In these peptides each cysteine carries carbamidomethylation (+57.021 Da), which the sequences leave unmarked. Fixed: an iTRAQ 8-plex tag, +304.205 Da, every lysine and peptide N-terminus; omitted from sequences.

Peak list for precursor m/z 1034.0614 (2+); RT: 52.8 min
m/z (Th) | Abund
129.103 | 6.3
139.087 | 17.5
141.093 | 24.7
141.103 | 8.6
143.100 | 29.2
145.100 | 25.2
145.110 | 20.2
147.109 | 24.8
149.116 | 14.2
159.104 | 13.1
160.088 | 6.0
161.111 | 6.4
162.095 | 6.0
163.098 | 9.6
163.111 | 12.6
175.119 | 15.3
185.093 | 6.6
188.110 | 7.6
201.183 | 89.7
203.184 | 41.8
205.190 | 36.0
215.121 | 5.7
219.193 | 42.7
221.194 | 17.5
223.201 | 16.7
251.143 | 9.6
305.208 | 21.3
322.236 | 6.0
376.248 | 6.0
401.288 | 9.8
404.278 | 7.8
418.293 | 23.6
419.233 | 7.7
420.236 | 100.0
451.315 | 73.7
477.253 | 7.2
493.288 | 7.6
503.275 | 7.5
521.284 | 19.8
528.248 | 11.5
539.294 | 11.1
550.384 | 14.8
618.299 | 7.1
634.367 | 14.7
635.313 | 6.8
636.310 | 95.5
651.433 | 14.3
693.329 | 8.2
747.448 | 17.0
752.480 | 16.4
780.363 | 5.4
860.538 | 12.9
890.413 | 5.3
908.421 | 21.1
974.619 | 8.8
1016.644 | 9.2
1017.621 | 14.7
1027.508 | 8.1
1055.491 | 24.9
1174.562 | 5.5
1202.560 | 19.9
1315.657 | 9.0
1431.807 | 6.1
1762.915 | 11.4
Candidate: DTN[Deamidated]GSQFFITTVK, confident, 99%
Elemental formula: C79[13C]14H147N21[15N]2O29
Error: -3.0 ppm
Explained intensity: 40%
Bond coverage: 12 of 12
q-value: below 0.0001
Protein match: Peptidyl-prolyl cis-trans isomerase B (PPIB, P23284)
Protein positions: 146-158
Species: Homo sapiens
Measured neutral mass: 2066.108 Da
Residues the ladder does not order: none
What each peak is:
* 305.208 = cleaved tag
* 420.236 = b1+
* 451.315 = y1+
* 493.288 = a2+
* 503.275 = b2-H2O+
* 521.284 = b2+
* 550.384 = y2+
* 618.299 = b3-H2O+
* 636.310 = b3+
* 651.433 = y3+
* 693.329 = b4+
* 752.480 = y4+
* 780.363 = b5+
* 890.413 = b6-H2O+
* 908.421 = b6+
* 1055.491 = b7+
* 1174.562 = a8+
* 1202.560 = b8+
* 1431.807 = y10+

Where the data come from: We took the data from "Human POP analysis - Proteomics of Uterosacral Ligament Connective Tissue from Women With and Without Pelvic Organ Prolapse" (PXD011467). Sampled organism(s): Homo sapiens. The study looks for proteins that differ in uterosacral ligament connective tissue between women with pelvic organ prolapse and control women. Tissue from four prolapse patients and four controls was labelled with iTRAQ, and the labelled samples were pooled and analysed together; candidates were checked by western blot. Sample conditions: material: uterosacral ligament connective tissue. Proteins were subjected to digestion with trypsin. Spectra were acquired on Q Exactive.